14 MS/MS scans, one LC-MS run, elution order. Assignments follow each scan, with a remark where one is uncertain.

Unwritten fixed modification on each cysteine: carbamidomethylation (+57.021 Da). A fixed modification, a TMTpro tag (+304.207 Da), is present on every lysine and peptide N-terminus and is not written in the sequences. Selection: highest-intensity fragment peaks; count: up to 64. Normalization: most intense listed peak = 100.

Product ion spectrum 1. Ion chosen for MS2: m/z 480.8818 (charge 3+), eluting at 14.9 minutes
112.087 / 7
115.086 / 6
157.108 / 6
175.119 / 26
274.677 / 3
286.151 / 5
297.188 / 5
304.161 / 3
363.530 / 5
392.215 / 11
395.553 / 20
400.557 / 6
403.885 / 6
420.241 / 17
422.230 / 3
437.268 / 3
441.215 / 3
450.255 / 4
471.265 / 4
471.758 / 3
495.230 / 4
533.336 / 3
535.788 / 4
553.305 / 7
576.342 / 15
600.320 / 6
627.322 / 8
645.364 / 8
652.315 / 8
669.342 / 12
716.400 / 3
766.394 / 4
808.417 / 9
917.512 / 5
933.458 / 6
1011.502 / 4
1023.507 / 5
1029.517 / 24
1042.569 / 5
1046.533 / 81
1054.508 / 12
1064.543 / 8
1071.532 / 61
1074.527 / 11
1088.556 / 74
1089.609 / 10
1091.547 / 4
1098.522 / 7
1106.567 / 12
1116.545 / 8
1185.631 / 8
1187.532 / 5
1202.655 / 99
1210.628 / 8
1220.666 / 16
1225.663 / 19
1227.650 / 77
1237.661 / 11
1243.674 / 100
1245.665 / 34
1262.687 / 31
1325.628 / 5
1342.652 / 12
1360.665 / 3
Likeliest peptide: DRS[Phospho]AS[Phospho]RER - 90%
Error: -0.6 ppm
From protein: Tight junction protein 1 (Tjp1, P39447)
Precursor neutral mass: 1439.624 Da
Marked peaks: imm. R-NH3 112.087; y1-H2O 157.108; y1 175.119; y2-H2O 286.151; y2 304.161; b1 420.241; b2 576.342; y5-H3PO4 600.320; b3-H3PO4 645.364; b4-H3PO4 716.400

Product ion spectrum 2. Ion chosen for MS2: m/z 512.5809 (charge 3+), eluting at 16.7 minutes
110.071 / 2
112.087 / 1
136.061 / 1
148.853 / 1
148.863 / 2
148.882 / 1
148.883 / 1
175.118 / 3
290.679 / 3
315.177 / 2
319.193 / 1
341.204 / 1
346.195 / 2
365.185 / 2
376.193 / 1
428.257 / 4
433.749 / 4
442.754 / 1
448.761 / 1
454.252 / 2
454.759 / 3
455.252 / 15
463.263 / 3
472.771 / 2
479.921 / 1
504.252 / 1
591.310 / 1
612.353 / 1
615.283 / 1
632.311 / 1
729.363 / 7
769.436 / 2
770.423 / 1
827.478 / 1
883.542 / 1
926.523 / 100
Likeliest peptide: HS[Phospho]PTPQQSNR - 65% or HSPT[Phospho]PQQSNR - 25%
The site of the modification is ambiguous.
From protein: Serine/arginine repetitive matrix protein 1 (Srrm1, Q52KI8)
Precursor neutral mass: 1534.721 Da
Marked peaks, assuming the first: imm. H 110.071; imm. R-NH3 112.087; y1 175.118; y6 2+ 365.185; y3 376.193; precursor-H3PO4 3+ 479.921; y4 504.252; y5-NH3 615.283; y5 632.311; y6 729.363

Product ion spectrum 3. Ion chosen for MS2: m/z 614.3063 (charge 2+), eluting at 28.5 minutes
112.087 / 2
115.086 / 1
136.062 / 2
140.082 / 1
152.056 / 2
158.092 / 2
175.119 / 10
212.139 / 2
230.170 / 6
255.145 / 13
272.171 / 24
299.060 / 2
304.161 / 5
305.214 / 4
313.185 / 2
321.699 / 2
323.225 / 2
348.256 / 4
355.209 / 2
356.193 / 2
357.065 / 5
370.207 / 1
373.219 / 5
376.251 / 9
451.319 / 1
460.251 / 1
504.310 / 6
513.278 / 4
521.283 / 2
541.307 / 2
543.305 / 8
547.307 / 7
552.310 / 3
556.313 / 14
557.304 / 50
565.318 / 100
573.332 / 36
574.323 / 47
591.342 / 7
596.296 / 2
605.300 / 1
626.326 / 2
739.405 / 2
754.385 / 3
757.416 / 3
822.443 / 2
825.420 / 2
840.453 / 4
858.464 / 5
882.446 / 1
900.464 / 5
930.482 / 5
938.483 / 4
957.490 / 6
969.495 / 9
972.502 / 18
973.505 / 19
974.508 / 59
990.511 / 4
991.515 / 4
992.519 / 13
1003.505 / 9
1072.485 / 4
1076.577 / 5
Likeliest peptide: AQS[Phospho]PSTPR - 99%
Error: -0.0 ppm
Precursor neutral mass: 1226.598 Da
Marked peaks: imm. R-NH3 112.087; y1-NH3 158.092; y1 175.119; y2-NH3 255.145; y2 272.171; tag ion 305.214; a1 348.256; y3-H2O 355.209; y3-NH3 356.193; y3 373.219; b1 376.251; y4 460.251; b2 504.310; y5 557.304; precursor-H3PO4 2+ 565.318; b3-H3PO4 573.332; precursor-H2O 2+ 605.300; y6-H3PO4 626.326; y7-H3PO4 754.385; b5-H3PO4 757.416; b6-H3PO4 858.464

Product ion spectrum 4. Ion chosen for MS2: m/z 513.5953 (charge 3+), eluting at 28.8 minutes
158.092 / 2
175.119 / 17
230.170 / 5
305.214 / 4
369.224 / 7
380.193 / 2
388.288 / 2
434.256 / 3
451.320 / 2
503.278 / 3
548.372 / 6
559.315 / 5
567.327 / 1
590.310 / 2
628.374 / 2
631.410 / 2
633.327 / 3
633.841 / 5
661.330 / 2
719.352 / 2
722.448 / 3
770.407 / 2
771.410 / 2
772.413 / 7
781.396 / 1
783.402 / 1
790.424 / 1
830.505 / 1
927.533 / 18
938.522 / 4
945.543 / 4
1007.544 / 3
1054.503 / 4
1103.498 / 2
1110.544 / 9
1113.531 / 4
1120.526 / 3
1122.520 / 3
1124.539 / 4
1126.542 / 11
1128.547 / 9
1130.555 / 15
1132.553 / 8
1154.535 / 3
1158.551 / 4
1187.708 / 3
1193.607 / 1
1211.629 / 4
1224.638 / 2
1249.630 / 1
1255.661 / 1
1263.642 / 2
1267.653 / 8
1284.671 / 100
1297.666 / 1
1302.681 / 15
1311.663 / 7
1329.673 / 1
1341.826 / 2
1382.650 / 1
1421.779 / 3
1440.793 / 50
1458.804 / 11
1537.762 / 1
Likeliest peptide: ES[Phospho]SEKDR - 85%
Error: +0.4 ppm
From protein: RNA-binding protein with serine-rich domain 1 (Rnps1, Q99M28)
Precursor neutral mass: 1537.764 Da
Marked peaks: y1-NH3 158.092; y1 175.119; tag ion 305.214; b1 434.256; b2-H3PO4 503.278; b3-H3PO4 590.310; b6-H3PO4 2+ 633.841; b4-H3PO4 719.352; y3 722.448; y5 938.522; y6-H3PO4 1007.544; b5 1249.630

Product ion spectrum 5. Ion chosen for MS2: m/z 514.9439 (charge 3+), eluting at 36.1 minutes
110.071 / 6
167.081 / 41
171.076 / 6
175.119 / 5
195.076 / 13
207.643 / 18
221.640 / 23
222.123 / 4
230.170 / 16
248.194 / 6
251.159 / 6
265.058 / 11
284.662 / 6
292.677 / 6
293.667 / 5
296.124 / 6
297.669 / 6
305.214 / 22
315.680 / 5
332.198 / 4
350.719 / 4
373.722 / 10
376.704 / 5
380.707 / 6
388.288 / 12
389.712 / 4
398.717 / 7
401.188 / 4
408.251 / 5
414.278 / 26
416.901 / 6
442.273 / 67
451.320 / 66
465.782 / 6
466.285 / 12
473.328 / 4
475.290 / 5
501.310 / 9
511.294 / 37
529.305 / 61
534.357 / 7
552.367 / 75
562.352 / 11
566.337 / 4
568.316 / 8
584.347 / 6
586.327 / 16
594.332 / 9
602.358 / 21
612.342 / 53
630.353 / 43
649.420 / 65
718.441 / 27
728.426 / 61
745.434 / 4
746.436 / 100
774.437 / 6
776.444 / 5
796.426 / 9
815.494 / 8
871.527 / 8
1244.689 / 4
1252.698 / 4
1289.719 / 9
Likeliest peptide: HSTPS[Phospho]PTK - 99%
Error: -0.1 ppm
From protein: E3 SUMO-protein ligase RanBP2 (Ranbp2, Q9ERU9)
Precursor neutral mass: 1541.810 Da
Marked peaks: imm. H 110.071; b1 2+ 221.640; internal PS[Phospho] 265.058; tag ion 305.214; b3 2+ 315.680; b5-H3PO4 2+ 398.717; y5-H3PO4 2+ 408.251; a1 414.278; b1 442.273; y1 451.320; a2 501.310; b2-H2O 511.294; b2 529.305; y2-H2O 534.357; y2 552.367; a3 602.358; b3-H2O 612.342; b3 630.353; y3 649.420; y4-H3PO4 718.441; b5-H3PO4 796.426; y5-H3PO4 815.494

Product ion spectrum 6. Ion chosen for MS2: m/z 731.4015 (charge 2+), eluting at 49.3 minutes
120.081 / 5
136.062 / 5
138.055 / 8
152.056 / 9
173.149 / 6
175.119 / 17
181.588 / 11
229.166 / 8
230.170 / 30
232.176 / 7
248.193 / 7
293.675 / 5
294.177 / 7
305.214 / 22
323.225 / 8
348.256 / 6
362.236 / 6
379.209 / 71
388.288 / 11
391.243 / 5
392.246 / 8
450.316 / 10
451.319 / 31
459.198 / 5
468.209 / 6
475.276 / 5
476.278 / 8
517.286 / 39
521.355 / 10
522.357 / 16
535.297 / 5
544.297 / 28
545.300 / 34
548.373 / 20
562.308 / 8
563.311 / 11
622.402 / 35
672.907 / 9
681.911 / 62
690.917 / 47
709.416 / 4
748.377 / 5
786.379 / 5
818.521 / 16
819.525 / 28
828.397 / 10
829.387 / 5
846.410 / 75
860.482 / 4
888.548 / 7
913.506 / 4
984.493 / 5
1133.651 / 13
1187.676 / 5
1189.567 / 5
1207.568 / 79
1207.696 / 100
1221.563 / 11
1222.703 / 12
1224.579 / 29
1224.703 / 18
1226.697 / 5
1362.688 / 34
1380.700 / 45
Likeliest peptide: GNS[Phospho]PVTAK - 85%
Error: -0.1 ppm
From protein: p21-activated protein kinase-interacting protein 1 (Pak1ip1, Q9DCE5)
Precursor neutral mass: 1460.788 Da
Marked peaks: tag ion 305.214; b1 362.236; y1 451.319; b2 476.278; y2 522.357; b3-H3PO4 545.300; y5 819.525; y6-H3PO4 888.548; b7-H3PO4 913.506

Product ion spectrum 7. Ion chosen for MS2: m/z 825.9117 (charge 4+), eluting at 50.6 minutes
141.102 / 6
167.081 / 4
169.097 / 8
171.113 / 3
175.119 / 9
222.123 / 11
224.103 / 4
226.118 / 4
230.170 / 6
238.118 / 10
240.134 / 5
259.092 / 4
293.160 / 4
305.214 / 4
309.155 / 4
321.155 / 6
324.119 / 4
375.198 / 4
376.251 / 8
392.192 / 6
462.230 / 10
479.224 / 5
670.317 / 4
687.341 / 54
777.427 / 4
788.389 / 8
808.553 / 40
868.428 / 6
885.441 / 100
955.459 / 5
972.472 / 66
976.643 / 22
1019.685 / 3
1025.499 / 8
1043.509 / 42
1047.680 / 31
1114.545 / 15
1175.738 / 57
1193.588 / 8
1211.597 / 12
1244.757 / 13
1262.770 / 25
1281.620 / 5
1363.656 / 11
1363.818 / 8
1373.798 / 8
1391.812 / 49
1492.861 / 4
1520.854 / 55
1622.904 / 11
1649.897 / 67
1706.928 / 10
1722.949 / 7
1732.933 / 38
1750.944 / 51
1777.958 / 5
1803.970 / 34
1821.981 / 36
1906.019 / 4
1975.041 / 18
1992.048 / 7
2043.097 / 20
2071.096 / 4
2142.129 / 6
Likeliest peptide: AKPAAQSEEETATS[Phospho]PAASPTPQSAER - 90% or AKPAAQSEEETAT[Phospho]SPAASPTPQSAER - 10%
The site of the modification is ambiguous.
Error: +0.3 ppm
From protein: Eukaryotic translation initiation factor 3 subunit B (Eif3b, Q8JZQ9)
Precursor neutral mass: 3299.618 Da
Marked peaks, assuming the first: internal PA-CO 141.102; internal PA 169.097; y1 175.119; internal PQ 226.118; internal PAA 240.134; internal EE 259.092; tag ion 305.214; y3 375.198; b1 376.251; y4 462.230; y6-NH3 670.317; y6 687.341; y7 788.389; b2 808.553; y8 885.441; y9 972.472; b4 976.643; a5 1019.685; y10-H2O 1025.499; y10 1043.509; b5 1047.680; y11 1114.545; b6 1175.738; y12-H2O 1193.588; y12 1211.597; b7-H2O 1244.757; b7 1262.770; a8 1363.818; b8-H2O 1373.798; b8 1391.812; a9 1492.861; b9 1520.854; b10 1649.897; a11 1722.949; b11-H2O 1732.933; b11 1750.944; b12-H2O 1803.970; b12 1821.981; b13-NH3 1906.019; b14-H3PO4 1992.048

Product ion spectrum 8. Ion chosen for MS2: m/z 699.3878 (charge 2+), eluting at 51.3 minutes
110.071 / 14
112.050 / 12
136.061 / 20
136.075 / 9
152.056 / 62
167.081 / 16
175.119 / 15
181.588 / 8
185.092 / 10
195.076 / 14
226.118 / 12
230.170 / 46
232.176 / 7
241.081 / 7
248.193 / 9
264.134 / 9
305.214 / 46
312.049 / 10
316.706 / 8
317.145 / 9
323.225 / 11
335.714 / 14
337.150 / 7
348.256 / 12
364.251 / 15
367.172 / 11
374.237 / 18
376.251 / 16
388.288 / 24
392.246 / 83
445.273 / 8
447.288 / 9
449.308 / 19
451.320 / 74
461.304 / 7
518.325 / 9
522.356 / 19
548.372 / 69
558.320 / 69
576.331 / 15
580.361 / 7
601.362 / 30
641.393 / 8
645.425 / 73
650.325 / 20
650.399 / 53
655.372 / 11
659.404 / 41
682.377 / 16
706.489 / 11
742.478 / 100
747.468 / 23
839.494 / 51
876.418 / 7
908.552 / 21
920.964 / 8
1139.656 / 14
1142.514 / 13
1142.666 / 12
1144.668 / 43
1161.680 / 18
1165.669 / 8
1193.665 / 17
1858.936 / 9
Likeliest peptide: SPS[Phospho]PPPK - 99%
Error: -0.2 ppm
Precursor neutral mass: 1396.761 Da
Marked peaks: tag ion 305.214; a1 364.251; b1 392.246; y1 451.320; a2 461.304; y2 548.372; b3-H3PO4 558.320; y3 645.425; precursor-H3PO4 2+ 650.399; b4-H3PO4 655.372; y4 742.478; y6-H3PO4 908.552

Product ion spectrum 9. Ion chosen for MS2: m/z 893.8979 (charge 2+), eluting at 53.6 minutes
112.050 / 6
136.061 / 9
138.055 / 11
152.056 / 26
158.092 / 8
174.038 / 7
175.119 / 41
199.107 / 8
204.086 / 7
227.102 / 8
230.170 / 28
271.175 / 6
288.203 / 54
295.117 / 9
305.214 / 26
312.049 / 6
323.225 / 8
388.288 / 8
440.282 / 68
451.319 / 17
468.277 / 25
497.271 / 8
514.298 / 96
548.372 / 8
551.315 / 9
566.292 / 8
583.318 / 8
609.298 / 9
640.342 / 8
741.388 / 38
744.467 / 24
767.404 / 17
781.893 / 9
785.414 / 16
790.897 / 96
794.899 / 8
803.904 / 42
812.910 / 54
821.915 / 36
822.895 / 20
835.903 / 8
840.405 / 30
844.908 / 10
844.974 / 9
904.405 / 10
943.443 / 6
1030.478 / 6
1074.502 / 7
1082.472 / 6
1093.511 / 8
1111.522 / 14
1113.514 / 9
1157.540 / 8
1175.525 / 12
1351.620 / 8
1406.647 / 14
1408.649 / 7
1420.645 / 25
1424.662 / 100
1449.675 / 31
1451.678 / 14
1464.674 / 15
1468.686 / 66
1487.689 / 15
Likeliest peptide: YM[Oxidation]SSDTTS[Phospho]PELR - 90% or YM[Oxidation]SSDT[Phospho]TSPELR - 5%
The site of the modification is ambiguous.
Error: -0.2 ppm
From protein: Paired amphipathic helix protein Sin3a (Sin3a, Q60520)
Precursor neutral mass: 1785.781 Da
Marked peaks, assuming the first: y1-NH3 158.092; y1 175.119; y2-NH3 271.175; y2 288.203; tag ion 305.214; a1 440.282; b1 468.277; y4-NH3 497.271; y4 514.298; b2-CH4SO 551.315; y5-H3PO4 583.318; y7-H3PO4 785.414; b5-CH4SO 840.405; precursor-H3PO4 2+ 844.908; b5 904.405; y10-H3PO4 1074.502; b8-H3PO4 1175.525

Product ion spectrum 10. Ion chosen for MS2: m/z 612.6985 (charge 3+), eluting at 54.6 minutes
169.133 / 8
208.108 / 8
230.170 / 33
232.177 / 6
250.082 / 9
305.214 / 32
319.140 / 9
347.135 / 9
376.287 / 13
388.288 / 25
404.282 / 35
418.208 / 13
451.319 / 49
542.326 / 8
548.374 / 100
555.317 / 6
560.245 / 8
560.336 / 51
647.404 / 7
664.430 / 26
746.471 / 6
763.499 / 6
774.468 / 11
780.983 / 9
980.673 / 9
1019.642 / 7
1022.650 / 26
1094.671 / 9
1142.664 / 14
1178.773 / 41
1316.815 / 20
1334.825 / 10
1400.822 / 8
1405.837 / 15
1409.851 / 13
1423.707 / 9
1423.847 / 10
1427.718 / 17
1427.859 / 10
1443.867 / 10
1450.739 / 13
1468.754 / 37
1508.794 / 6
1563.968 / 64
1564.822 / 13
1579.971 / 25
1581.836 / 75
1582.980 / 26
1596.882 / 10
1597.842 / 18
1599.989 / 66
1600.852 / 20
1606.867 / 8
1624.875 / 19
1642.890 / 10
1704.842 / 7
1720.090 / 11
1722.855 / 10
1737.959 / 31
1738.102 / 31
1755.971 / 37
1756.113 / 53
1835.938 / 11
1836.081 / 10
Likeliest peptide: VSS[Phospho]PTKPK - 90% or VS[Phospho]SPTKPK - 10%
The site of the modification is ambiguous.
Error: -0.1 ppm
Precursor neutral mass: 1835.074 Da
Marked peaks, assuming the first: tag ion 305.214; a1 376.287; b1 404.282; y1 451.319; y2 548.374; b3-H3PO4 560.336; y3 980.673; y5 1178.773; y7-H3PO4 1334.825; precursor 1836.081

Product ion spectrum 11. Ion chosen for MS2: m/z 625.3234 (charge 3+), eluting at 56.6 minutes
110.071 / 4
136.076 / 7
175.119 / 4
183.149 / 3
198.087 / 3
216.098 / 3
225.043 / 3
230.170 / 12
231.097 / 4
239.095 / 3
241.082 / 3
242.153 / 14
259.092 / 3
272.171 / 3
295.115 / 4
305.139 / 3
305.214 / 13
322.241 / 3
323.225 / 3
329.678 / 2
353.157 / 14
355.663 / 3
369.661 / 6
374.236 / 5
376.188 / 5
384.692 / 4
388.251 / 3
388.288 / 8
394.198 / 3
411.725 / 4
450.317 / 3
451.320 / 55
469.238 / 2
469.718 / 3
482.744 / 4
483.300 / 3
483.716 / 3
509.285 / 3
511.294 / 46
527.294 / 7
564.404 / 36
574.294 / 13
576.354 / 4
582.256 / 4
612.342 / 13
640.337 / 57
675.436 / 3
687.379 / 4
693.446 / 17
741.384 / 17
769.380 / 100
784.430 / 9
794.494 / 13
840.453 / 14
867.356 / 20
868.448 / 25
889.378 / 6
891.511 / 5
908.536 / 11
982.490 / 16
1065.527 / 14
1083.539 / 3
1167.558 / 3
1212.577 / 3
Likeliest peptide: S[Phospho]HEEVNTELK - 99%
Error: +0.2 ppm
From protein: Integrator complex subunit 6 (Ints6, Q6PCM2)
Precursor neutral mass: 1872.948 Da
Marked peaks: imm. H 110.071; internal NT-H2O 198.087; internal NT 216.098; internal TE 231.097; internal EE-H2O 241.082; internal EE 259.092; b2 2+ 305.139; tag ion 305.214; b3 2+ 369.661; y1 451.320; b5 2+ 483.716; b2-H3PO4 511.294; y2 564.404; b7-H2O 2+ 582.256; b3-H3PO4 640.337; y3-H2O 675.436; y3 693.446; b4-H3PO4 769.380; y4 794.494; b4 867.356; b5-H3PO4 868.448; y5-NH3 891.511; y5 908.536; b6-H3PO4 982.490; b7-H3PO4 1083.539; b8-H3PO4 1212.577

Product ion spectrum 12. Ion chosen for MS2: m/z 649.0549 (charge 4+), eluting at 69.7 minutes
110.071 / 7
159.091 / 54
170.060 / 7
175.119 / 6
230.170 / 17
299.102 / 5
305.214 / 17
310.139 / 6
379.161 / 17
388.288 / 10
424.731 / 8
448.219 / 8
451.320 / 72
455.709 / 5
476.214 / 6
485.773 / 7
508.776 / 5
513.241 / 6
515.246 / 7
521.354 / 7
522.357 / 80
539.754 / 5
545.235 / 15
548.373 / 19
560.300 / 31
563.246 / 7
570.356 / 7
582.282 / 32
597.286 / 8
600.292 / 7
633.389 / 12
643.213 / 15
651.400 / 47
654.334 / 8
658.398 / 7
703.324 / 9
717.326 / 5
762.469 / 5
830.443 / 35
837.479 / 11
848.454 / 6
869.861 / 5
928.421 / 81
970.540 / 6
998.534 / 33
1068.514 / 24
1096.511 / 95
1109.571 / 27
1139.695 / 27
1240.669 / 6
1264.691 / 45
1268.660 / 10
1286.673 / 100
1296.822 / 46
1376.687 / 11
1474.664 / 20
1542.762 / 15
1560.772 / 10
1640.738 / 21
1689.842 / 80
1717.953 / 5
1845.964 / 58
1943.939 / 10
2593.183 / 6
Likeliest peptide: QRS[Phospho]GDPAPPDS[Phospho]PSWEAK - 95%
Error: -0.1 ppm
From protein: Splicing factor, arginine/serine-rich 19 (Scaf1, Q5U4C3)
Precursor neutral mass: 2592.190 Da
Marked peaks: imm. W 159.091; tag ion 305.214; internal PPD 310.139; y1 451.320; b5-H2O 2+ 455.709; b6 2+ 513.241; y2 522.357; b7-H2O 2+ 539.754; b8 2+ 597.286; y3-H2O 633.389; y3 651.400; b10-H3PO4 2+ 654.334; b3-H3PO4 658.398; b10 2+ 703.324; b5-H3PO4 830.443; y4 837.479; b13-H2O 2+ 869.861; b5 928.421; b7-H3PO4 998.534; a7 1068.514; b7 1096.511; b11-H3PO4 1474.664; precursor 2593.183

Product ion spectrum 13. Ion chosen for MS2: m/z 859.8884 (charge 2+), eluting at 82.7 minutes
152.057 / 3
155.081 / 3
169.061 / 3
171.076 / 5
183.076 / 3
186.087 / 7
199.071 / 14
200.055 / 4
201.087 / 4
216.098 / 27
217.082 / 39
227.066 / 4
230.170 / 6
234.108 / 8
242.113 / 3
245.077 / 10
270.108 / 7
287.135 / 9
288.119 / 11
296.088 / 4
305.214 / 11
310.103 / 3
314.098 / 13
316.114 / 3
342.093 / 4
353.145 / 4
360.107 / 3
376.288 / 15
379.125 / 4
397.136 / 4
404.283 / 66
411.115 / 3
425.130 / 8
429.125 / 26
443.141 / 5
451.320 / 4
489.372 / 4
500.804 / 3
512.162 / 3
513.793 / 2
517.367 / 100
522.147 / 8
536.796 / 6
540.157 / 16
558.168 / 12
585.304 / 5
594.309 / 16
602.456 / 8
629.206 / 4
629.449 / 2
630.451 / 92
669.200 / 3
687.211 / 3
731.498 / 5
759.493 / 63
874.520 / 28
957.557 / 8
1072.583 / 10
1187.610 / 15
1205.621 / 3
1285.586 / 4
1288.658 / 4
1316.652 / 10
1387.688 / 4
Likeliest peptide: VLIEDT[Phospho]DDEANT - 99%
Error: +0.1 ppm
From protein: Solute carrier family 53 member 1 (Xpr1, Q9Z0U0)
Precursor neutral mass: 1717.762 Da
Marked peaks: internal EA-H2O 183.076; internal AN 186.087; internal EA 201.087; y2-H2O 216.098; y2-NH3 217.082; internal ED-H2O 227.066; y2 234.108; internal ED 245.077; y3-H2O 287.135; y3-NH3 288.119; tag ion 305.214; internal DEA 316.114; a1 376.288; b1 404.283; a2 489.372; b2 517.367; a3 602.456; b3 630.451; a4 731.498; b4 759.493; b5 874.520; b6-H3PO4 957.557; b7-H3PO4 1072.583; b8-H3PO4 1187.610; b8 1285.586; b9-H3PO4 1316.652; b10-H3PO4 1387.688

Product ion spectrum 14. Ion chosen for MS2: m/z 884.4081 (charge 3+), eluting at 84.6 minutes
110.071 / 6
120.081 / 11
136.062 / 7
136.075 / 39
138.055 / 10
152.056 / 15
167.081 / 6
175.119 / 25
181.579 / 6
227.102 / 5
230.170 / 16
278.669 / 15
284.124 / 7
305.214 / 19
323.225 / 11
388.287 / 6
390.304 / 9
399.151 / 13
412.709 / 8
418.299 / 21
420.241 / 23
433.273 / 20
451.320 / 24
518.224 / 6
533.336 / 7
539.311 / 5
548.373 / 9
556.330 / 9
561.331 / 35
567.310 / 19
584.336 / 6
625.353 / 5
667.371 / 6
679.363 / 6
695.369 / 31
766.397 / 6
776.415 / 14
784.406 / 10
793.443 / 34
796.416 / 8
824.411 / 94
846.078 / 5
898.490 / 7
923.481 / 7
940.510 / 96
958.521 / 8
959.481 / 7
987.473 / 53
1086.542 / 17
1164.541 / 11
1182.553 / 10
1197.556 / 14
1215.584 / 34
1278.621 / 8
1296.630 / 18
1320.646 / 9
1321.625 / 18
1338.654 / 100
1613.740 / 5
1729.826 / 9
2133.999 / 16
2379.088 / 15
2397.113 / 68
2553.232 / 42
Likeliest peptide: DFQEYVEPGEDFPAS[Phospho]PQRR - 99%
Error: -0.0 ppm
From protein: Cytoplasmic dynein 1 light intermediate chain 1 (Dync1li1, Q8R1Q8)
Precursor neutral mass: 2650.202 Da
Marked peaks: imm. F 120.081; imm. Y 136.075; y1 175.119; internal EP 227.102; y4 2+ 278.669; internal EPG 284.124; tag ion 305.214; internal PGED 399.151; b1 420.241; a2 539.311; y4 556.330; b2 567.310; y5-H3PO4 625.353; a3 667.371; b3 695.369; y7-H3PO4 793.443; a4 796.416; b4 824.411; y8-H3PO4 940.510; a5 959.481; b5 987.473; b6 1086.542; b7 1215.584; y12-H3PO4 1338.654; b11 1613.740; y15-H3PO4 1729.826; y18-H3PO4 2133.999

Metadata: The origin of the sample is Mus musculus. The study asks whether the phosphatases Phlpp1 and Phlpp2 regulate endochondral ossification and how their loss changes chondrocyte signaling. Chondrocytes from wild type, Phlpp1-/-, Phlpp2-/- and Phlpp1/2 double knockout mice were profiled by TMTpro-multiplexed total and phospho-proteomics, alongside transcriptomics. Recorded for this sample: material: chondrocytes; extract: phosphopeptide enriched (Fe-NTA); fraction: 09. For digestion, trypsin was used. Instrument = Orbitrap Fusion Lumos.